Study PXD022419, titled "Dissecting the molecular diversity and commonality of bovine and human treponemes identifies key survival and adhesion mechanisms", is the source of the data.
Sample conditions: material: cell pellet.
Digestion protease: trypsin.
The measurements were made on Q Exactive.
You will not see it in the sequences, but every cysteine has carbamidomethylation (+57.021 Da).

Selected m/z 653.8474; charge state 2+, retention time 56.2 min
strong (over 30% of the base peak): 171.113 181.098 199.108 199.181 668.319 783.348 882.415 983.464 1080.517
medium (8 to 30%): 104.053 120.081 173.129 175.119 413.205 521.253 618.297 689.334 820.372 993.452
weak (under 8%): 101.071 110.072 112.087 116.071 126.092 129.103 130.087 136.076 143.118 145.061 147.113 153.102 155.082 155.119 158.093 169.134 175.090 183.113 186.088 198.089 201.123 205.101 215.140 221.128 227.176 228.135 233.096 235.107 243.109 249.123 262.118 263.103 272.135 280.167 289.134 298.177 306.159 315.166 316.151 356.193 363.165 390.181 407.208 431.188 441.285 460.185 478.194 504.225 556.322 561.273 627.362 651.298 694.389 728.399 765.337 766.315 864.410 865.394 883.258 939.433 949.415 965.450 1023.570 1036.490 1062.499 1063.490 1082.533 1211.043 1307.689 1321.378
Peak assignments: imm(M) (104.053), imm(R-NH3) (112.087), imm(F) (120.081), y1-NH3 (158.093), internal TV-CO (173.129), y1 (175.119), internal PT-H2O (181.098), internal TV-H2O (183.113), internal PT (199.108), a2 (199.181), internal TV (201.123), internal TM-CO (205.101), b2 (227.176), internal TM (233.096), internal DF-CO (235.107), internal FN (262.118), internal DF (263.103), internal PTV-H2O (280.167), y2-NH3 (289.134), internal PTV (298.177), y2 (306.159), internal TVD (316.151), internal FNT (363.165), y3-NH3 (390.181), y3 (407.208), internal PTVD (413.205), internal DFNT (478.194), y4-NH3 (504.225), y4 (521.253), y5-NH3 (651.298), y5 (668.319), y6-H2O (765.337), y6-NH3 (766.315), y6 (783.348), y7-H2O (864.410), y7-NH3 (865.394), y7 (882.415), y8-H2O (965.450), y8 (983.464), y9-H2O (1062.499), y9-NH3 (1063.490), y9 (1080.517)
Putative peptide: LIPTVDFNTMR, probability 99%
PTMs: none
Chemical formula: C58H95N15O17S
Monoisotopic mass: 1305.6751 Da
Share of listed intensity explained: 78%
Cleavages seen: 9 of 10
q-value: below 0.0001
Source protein: DUF2225 domain-containing protein (FUT82_13535, A0A0B7GZ90)
Residues: 114-124
Measured neutral mass: 1305.680 Da
Order not shown by the fragments: none
Probably mixed in: LGGQIVGSISGAVMAGGSQNR (3+, m/z 653.68): b2 (171.113), b3 (228.135), b4 (356.193), y5 (561.273), y6 (618.297), y7 (689.334), y8 (820.372)